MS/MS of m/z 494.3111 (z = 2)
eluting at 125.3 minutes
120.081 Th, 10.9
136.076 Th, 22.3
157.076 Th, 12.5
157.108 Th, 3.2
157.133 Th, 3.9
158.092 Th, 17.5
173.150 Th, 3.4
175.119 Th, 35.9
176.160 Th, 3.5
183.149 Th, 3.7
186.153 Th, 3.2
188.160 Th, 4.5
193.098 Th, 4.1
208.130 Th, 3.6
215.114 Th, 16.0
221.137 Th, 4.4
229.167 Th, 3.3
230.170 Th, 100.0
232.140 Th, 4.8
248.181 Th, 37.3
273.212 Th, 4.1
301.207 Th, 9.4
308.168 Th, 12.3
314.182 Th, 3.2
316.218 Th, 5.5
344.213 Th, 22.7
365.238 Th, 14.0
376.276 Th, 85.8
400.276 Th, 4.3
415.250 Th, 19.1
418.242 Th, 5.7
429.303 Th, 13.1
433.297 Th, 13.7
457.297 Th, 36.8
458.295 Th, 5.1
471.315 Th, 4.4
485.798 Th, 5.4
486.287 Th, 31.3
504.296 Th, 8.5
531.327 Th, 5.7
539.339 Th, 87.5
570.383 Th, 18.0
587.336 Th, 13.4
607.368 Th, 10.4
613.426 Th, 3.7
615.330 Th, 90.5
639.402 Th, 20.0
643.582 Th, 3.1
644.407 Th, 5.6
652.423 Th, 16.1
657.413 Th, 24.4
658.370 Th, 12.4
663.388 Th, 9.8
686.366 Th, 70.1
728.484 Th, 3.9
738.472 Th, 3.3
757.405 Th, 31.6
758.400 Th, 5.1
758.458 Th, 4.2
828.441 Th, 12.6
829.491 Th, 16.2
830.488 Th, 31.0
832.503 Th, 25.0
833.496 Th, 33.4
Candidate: (tmt)-NLLSVGR 0.99
Calculated mass: 986.6076 Da
Explained intensity: 30%
Bonds covered: 6 of 6
Residues the ladder does not order: none
What each peak is:
120.081 Th, 10.9 unknown
136.076 Th, 22.3 unknown
157.076 Th, 12.5 unknown
157.108 Th, 3.2 y1-H2O
157.133 Th, 3.9 unknown
158.092 Th, 17.5 y1-NH3
173.150 Th, 3.4 unknown
175.119 Th, 35.9 y1
176.160 Th, 3.5 unknown
183.149 Th, 3.7 unknown
186.153 Th, 3.2 unknown
188.160 Th, 4.5 unknown
193.098 Th, 4.1 unknown
208.130 Th, 3.6 unknown
215.114 Th, 16.0 y2-NH3
221.137 Th, 4.4 unknown
229.167 Th, 3.3 unknown
230.170 Th, 100.0 cleaved tag
232.140 Th, 4.8 y2
248.181 Th, 37.3 unknown
273.212 Th, 4.1 unknown
301.207 Th, 9.4 unknown
308.168 Th, 12.3 unknown
314.182 Th, 3.2 y3-NH3
316.218 Th, 5.5 a1
344.213 Th, 22.7 b1
365.238 Th, 14.0 unknown
376.276 Th, 85.8 unknown
400.276 Th, 4.3 unknown
415.250 Th, 19.1 unknown
418.242 Th, 5.7 y4
429.303 Th, 13.1 a2
433.297 Th, 13.7 unknown
457.297 Th, 36.8 b2
458.295 Th, 5.1 unknown
471.315 Th, 4.4 unknown
485.798 Th, 5.4 precursor-NH3++
486.287 Th, 31.3 unknown
504.296 Th, 8.5 unknown
531.327 Th, 5.7 y5
539.339 Th, 87.5 unknown
570.383 Th, 18.0 b3
587.336 Th, 13.4 unknown
607.368 Th, 10.4 unknown
613.426 Th, 3.7 unknown
615.330 Th, 90.5 unknown
639.402 Th, 20.0 b4-H2O
643.582 Th, 3.1 unknown
644.407 Th, 5.6 y6
652.423 Th, 16.1 unknown
657.413 Th, 24.4 b4
658.370 Th, 12.4 unknown
663.388 Th, 9.8 unknown
686.366 Th, 70.1 unknown
728.484 Th, 3.9 unknown
738.472 Th, 3.3 b5-H2O
757.405 Th, 31.6 unknown
758.400 Th, 5.1 unknown
758.458 Th, 4.2 unknown
828.441 Th, 12.6 unknown
829.491 Th, 16.2 unknown
830.488 Th, 31.0 unknown
832.503 Th, 25.0 unknown
833.496 Th, 33.4 unknown

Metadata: The sample was obtained from Homo sapiens. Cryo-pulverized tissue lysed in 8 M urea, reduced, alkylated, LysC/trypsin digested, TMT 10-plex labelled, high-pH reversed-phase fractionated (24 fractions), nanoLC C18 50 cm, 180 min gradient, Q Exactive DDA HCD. Sample details: material: lung tissue; clinical group: never-smoker lung adenocarcinoma without EGFR or ALK alteration; extract: tryptic peptides, high-pH reversed-phase fraction, global proteome; fraction: 18. Enzyme: trypsin. Recorded with HCD fragmentation (instrument: Q Exactive).